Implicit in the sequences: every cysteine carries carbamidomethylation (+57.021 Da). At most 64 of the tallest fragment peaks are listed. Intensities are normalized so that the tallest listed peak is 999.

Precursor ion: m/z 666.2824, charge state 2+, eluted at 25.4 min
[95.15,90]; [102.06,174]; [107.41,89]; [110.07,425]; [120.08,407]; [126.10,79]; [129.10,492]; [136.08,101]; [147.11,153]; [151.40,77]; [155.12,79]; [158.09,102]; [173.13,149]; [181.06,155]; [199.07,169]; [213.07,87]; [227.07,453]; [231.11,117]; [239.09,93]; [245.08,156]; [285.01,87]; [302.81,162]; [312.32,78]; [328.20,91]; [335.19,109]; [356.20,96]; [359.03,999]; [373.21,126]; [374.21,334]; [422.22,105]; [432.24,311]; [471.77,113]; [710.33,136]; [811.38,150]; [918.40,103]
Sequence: EDEFTNSSSSTK
Match probability: 99%
Not ruled out: none found
Mods: none; Elemental formula: C53H82N14O26; Calculated mass: 1330.5525 Da; Cleavages seen: 6 of 11; Protein's organism: Saccharomyces cerevisiae; Observed mass: 1330.550 Da
Peak assignments: 129.10 (y1-H2O), 227.07 (b2-H2O), 120.08 (imm. F), 102.06 (a1), 245.08 (b2), 147.11 (y1), 811.38 (y8), 710.33 (y7), 335.19 (y3), 422.22 (y4)

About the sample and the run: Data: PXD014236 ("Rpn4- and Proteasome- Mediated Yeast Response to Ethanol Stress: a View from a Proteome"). Organism of origin: Saccharomyces cerevisiae. Baker's yeast strains (wild type, RPN4 deletion, and reduced-proteasome PRE1 promoter mutant) were exposed briefly to ethanol. The proteomes were compared to see how the ubiquitin-proteasome system and Rpn4 shape the ethanol stress response. Conditions of this sample: medium: YPD. The enzyme used for digestion was trypsin. The experiment used Q Exactive HF as its mass spectrometer.